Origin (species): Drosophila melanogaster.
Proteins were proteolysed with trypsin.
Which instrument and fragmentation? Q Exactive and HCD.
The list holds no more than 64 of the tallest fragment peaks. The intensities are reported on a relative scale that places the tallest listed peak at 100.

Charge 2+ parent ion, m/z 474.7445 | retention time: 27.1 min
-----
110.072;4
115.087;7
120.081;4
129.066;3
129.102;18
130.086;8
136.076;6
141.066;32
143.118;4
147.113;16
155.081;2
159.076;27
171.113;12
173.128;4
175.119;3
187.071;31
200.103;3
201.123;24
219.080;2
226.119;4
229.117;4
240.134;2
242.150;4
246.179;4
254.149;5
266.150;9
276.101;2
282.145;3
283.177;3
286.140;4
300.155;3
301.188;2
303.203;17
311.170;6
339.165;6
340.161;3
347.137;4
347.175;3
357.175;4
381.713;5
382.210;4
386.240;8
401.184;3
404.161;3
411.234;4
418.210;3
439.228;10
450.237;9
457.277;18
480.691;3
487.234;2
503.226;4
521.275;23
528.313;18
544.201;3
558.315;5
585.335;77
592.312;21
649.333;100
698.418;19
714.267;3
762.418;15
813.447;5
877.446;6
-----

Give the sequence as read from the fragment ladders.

Since the precursor at m/z 474.7445 has charge 2+, its neutral mass is 947.474 Da.

y ions: C-terminus first, starting mass water plus a proton (19.018):
y1 147.113: +128.095 = K
y2 246.179: +99.066 = V
y3 303.203: +57.024 = G
y4 450.237: +147.034 = M(+15.99)
y5 521.275: +71.038 = A
y6 592.312: +71.037 = A
y7 649.333: +57.021 = G
y8 762.418: +113.085 = L/I
y9 877.446: +115.028 = D
What is left from the last y ion to MH+: 71.04 = A

b ions read from the N-terminal end; the starting point is a proton (1.007):
b? 187.071: +186.064 = a gap consistent with W, or A + D, or E + G
b? 300.155: +113.084 = L/I
b? 357.175: +57.020 = G

For the matched peptide, ADLGAAM[+15.9949]GVK, the calculated mass is 947.475 Da. Telling L from I takes more than these masses.

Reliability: 0.99
Assignments:
  129.066 internal GA
  129.102 y1-H2O
  130.086 y1-NH3
  143.118 internal LG-CO
  147.113 y1
  159.076 a2
  171.113 internal LG
  187.071 b2
  200.103 internal GAA
  201.123 internal DL-CO
  219.080 internal AM[+15.9949]
  229.117 internal DL
  242.150 internal LGA
  246.179 y2
  276.101 internal AM[+15.9949]G
  282.145 b3-H2O
  286.140 internal DLG
  300.155 b3
  303.203 y3
  339.165 b4-H2O
  347.137 internal GAAM[+15.9949]
  357.175 b4
  381.713 y8²⁺
  386.240 y4-CH4SO
  439.228 y9²⁺
  450.237 y4
  457.277 y5-CH4SO
  521.275 y5
  528.313 y6-CH4SO
  585.335 y7-CH4SO
  592.312 y6
  649.333 y7
  698.418 y8-CH4SO
  762.418 y8
  813.447 y9-CH4SO
  877.446 y9